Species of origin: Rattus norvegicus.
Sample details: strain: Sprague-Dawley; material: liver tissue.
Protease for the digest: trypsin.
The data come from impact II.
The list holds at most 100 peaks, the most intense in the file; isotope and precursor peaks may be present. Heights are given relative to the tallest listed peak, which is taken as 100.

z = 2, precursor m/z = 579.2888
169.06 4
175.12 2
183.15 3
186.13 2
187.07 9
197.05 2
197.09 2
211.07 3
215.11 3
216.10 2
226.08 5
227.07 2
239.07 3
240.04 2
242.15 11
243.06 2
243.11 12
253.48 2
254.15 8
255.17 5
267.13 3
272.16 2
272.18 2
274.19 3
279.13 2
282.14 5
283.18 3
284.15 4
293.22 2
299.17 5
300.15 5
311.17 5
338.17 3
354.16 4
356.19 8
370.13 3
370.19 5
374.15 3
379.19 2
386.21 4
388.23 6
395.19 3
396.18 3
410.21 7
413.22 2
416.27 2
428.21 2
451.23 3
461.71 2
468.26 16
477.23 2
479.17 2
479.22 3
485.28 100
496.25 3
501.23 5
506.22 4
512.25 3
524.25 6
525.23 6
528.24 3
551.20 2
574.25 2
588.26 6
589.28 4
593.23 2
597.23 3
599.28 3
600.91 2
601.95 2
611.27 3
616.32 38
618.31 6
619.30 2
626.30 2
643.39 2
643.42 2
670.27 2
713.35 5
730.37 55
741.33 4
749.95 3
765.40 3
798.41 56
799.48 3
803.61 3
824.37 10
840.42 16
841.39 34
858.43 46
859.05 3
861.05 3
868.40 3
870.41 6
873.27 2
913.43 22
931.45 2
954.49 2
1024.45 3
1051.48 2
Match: EGIQNMPNVR [firm, 99%]
Mods: none | Precursor error: -2.5 ppm | Explained intensity: 52% | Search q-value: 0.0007 | Protein's organism: Rattus norvegicus | Residues the ladder does not order: E1-G2
Fragment assignments: 169.06 b2-H2O, 175.12 y1, 187.07 b2, 243.11 int(QN), 272.16 a3, 274.19 y2, 282.14 b3-H2O, 300.15 b3, 311.17 int(PNV), 388.23 y3, 410.21 b4-H2O, 428.21 b4, 468.26 y4-NH3, 485.28 y4, 524.25 b5-H2O, 525.23 b5-NH3, 616.32 y5, 713.35 y6-NH3, 730.37 y6, 841.39 y7-NH3, 858.43 y7, 954.49 y8-NH3